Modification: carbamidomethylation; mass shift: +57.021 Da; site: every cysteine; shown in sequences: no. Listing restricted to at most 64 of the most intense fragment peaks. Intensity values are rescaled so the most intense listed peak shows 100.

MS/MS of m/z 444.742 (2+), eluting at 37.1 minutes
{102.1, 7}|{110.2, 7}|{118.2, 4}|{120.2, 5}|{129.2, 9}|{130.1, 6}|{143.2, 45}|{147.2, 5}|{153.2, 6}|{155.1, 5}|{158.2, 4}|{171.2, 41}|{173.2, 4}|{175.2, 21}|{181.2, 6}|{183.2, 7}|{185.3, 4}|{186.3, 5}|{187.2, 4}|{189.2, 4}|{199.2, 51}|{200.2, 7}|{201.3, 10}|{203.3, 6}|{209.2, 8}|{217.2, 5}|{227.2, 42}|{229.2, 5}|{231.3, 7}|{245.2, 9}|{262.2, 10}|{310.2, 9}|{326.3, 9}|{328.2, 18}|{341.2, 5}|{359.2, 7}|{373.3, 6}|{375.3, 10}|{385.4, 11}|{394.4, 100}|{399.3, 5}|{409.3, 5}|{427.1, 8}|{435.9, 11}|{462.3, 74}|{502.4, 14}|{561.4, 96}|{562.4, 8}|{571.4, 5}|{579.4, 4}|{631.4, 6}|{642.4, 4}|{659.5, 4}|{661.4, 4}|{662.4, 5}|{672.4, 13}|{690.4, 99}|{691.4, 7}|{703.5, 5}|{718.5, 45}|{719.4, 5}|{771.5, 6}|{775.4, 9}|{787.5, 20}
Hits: {"TPEVSLSR": "99%"}
Molecular formula: C37H65N11O14
Theoretical neutral mass: 887.4712 Da
Bond coverage: 7 of 7
Order not shown by the fragments: none
Labelled peaks:
158.2 y1-NH3
171.2 a2
175.2 y1
181.2 b2-H2O
199.2 b2
245.2 y2-NH3
262.2 y2
310.2 b3-H2O
328.2 b3
375.3 y3
385.4 y7-H2O²⁺
394.4 y7²⁺
399.3 a4
409.3 b4-H2O
427.1 b4
435.9 precursor-H2O²⁺
462.3 y4
561.4 y5
562.4 y5 isotope
672.4 y6-H2O
690.4 y6
691.4 y6 isotope
787.5 y7

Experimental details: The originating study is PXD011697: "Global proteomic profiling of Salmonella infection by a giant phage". Sample origin: Salmonella phage SPN3US. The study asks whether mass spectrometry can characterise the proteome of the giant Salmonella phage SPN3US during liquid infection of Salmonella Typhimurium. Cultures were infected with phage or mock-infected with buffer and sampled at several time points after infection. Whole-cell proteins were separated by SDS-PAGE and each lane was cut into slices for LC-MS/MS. Sample details: material: cells; medium: M9CA medium with glucose. Proteins were proteolysed with trypsin. Instrument = Orbitrap Fusion Lumos. The fragment scans are low resolution (about ±0.5 m/z).